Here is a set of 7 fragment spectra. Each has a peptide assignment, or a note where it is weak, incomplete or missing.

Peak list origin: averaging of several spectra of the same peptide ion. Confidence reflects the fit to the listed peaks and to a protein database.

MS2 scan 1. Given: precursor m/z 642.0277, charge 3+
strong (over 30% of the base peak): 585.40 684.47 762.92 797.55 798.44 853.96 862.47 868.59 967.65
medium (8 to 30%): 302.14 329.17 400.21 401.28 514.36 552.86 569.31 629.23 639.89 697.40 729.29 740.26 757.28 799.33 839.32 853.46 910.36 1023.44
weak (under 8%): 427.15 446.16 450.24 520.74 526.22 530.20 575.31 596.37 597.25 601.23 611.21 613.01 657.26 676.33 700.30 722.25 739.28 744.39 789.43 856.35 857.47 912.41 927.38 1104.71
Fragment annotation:
329.17 b3
400.21 b4
401.28 y3
427.15 int(DSSH)
446.16 int(QAMD)
514.36 y4
552.86 y10 2+
575.31 y16 3+
585.40 y5
596.37 y11 2+
613.01 y17 3+
639.89 y12 2+
684.47 y6
697.40 y13 2+
762.92 y14 2+
789.43 y15-H2O 2+
797.55 y7
798.44 y15 2+
853.46 y16-H2O 2+
853.96 y16-NH3 2+
862.47 y16 2+
868.59 y8
967.65 y9
1104.71 y10
Peptide: SLQAMDSSHVALVALLLR
P(correct): 99%
Stretches of unproven order: L16-R18

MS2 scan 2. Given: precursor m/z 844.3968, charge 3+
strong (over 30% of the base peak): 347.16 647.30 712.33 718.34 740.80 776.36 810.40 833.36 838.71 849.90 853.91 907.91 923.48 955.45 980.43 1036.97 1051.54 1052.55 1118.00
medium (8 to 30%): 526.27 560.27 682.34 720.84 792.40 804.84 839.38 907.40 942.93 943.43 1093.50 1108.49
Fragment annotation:
347.16 y3
526.27 b10 2+
560.27 y5
647.30 y6
682.34 b7
712.33 b14 2+
718.34 y7
740.80 y14 2+
776.36 b15 2+
792.40 b8-H2O
804.84 y15 2+
810.40 b8
833.36 y8
838.71 p-NH3 3+
849.90 b16 2+
907.40 b17 2+
907.91 b17 2+ 13C
923.48 b9
942.93 b18 2+
943.43 b18 2+ 13C
980.43 y9
1051.54 b10
1052.55 b10 13C
1108.49 y10
Peptide: TATHALSQIQGGEEQFDASNVDGR
P(correct): 90%
Stretches of unproven order: T1-S7, G11-E14, N20-V21, D22-R24

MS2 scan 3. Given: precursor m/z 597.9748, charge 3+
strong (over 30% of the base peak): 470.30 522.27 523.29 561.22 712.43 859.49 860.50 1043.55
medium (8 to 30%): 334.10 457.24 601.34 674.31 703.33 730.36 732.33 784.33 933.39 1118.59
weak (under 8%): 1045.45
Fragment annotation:
334.10 b3
470.30 y4
522.27 y8-H2O 2+
561.22 b5
674.31 b6
712.43 y6
859.49 y7
860.50 y7 13C
933.39 b8
1043.55 y8-H2O
1118.59 y9
Peptide: SMDINLGW[Oxidation]FLEPVVR
P(correct): 90%
Stretches of unproven order: S1-D3, I4-N5, G7-W8, L10-E11, P12-R15

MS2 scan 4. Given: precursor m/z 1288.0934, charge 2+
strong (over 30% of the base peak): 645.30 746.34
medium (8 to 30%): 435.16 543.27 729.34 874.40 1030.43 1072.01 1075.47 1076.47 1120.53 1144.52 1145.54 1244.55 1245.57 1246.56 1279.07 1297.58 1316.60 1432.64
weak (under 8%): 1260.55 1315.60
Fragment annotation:
435.16 y4
543.27 b5
645.30 y6
729.34 b6
746.34 y7
874.40 y8
1030.43 b9
1075.47 y10
1076.47 y10 13C
1244.55 b11
1245.57 b11 13C
1260.55 y12
1279.07 p-H2O 2+
1297.58 b12-H2O
1315.60 b12
1432.64 y14
Peptide: TAQELWDGEITAGQSNQTPLVSDD
P(correct): 90%
Stretches of unproven order: T1-L5, D7-E9, G13-Q14, S15-N16, P19-L20, V21-D24

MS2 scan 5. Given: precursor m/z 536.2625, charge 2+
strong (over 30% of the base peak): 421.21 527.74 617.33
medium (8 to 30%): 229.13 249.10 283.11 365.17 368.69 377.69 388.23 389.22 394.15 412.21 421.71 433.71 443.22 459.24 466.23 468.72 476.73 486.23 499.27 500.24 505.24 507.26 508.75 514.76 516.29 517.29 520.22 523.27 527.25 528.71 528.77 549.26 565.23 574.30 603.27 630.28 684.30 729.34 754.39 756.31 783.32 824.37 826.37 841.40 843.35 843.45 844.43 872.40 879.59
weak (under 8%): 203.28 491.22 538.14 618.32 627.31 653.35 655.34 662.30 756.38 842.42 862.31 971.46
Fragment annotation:
229.13 y2-NH3
368.69 y7-H2O 2+
377.69 y7 2+
388.23 y4
412.21 y8-H2O 2+
421.21 y8 2+
421.71 y8 2+ 13C
476.73 y9-H2O 2+
499.27 y5-NH3
516.29 y5
527.25 p-H2O 2+
527.74 p-NH3 2+
617.33 y6
684.30 b6
754.39 y7
824.37 y8-NH3
826.37 b8
841.40 y8
842.42 y8 13C
Peptide: TESHTQAAAR
P(correct): 99%
Stretches of unproven order: T1-E2, A9-R10

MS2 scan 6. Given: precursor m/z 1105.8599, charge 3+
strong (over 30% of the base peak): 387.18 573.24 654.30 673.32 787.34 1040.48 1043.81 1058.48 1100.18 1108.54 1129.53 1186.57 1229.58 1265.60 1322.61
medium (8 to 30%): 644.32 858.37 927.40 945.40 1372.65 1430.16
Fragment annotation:
387.18 b4
573.24 b6
654.30 b7-H2O
787.34 b8
858.37 b9
927.40 b10-H2O
945.40 b10
1040.48 b11-H2O
1043.81 y28 3+
1058.48 b11
1100.18 p-NH3 3+
1129.53 y19 2+
1229.58 y21 2+
1322.61 y23 2+
Peptide: SVAEADVDASLPQQVFEDVHVHTYTAEETK
P(correct): 60%
Alternative assignments: something else 40%

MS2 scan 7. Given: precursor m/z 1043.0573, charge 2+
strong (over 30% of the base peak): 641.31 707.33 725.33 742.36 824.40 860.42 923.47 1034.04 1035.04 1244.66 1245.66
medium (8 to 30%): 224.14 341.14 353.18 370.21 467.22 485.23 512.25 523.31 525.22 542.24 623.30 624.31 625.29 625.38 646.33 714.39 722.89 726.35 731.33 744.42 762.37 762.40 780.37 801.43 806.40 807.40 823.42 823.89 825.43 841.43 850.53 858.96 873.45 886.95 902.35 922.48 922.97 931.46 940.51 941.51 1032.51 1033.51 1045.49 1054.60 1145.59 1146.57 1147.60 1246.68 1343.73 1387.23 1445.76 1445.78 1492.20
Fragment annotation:
224.14 b2-H2O
353.18 b4-NH3
370.21 b4
467.22 b5-H2O
485.23 b5
525.22 b6-NH3
542.24 b6
623.30 b7-H2O
641.31 b7
646.33 y6
714.39 y14-NH3 2+
722.89 y14 2+
725.33 b8-NH3
742.36 b8
823.42 b9-H2O
824.40 b9-NH3
841.43 b9
860.42 y8
886.95 y18 2+
922.48 y19 2+
922.97 y19 2+ 13C
923.47 b10-NH3
931.46 y9
940.51 b10
941.51 b10 13C
1032.51 y10
1033.51 y10 13C
1034.04 p-H2O 2+
1145.59 y11
1244.66 y12
1245.66 y12 13C
1343.73 y13
Peptide: QLAGN[Deamidated]GVTVVLTAVDEELGAK
P(correct): 99%
Stretches of unproven order: Q1-L2, V14-D15, E16-K21

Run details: The sample was sourced from Zea mays. Fragmented by CID.